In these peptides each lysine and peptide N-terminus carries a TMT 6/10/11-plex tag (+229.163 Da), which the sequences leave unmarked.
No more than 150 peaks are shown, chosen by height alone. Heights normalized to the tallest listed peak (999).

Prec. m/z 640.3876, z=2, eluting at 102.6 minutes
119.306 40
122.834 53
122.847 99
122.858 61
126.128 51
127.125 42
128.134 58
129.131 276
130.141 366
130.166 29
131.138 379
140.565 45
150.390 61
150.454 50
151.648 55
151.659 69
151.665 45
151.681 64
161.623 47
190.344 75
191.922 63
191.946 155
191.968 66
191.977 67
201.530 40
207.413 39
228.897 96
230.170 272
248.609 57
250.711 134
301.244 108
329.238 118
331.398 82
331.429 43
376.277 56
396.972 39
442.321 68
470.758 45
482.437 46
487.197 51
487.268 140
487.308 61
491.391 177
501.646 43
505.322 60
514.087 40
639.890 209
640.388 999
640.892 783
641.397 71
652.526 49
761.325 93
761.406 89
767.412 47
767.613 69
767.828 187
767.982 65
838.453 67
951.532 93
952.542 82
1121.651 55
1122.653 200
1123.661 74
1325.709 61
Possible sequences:
1. VLAFDQ[Deamidated]K (confidence 99%)
PTMs: deamidation on Q6
Share of listed intensity explained: 55%
Bonds covered: 5 of 6
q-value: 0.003
Source protein: PTS system mannose-specific EIIAB component (manX, A0A0D6U8M1)
Residues: 276-282
Protein's organism: Lacticaseibacillus rhamnosus
Order not fixed by the main ion series: F4-D5
Assignments:
reporter 126.128
reporter 127.125
reporter 128.134
reporter 129.131
reporter 130.141
reporter 131.138
tag ion 230.170
a1 301.244
b1 329.238
y1 376.277
b2 442.321
y2-H2O 487.308
y2 505.322
precursor++ 640.388
precursor++ isotope 640.892
precursor++ 2nd isotope 641.397
y4 767.412
y5 838.453
y6 951.532
y6 isotope 952.542

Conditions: Source organism: Lacticaseibacillus rhamnosus. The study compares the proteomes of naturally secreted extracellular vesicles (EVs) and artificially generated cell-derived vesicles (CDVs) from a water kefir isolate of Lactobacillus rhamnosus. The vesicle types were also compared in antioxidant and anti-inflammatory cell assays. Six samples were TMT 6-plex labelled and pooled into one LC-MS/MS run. Sample details: strain: BS-Pro-8 (KCTC 15876BP); material: bacterial vesicles (extracellular vesicles and cell-derived vesicles, pooled); method: TMT 6-plex, nano-LC C18, Orbitrap Exploris 480; tmt channels: extracellular vesicles and cell-derived vesicles. Peptides were generated by digestion with trypsin. Fragmented using HCD.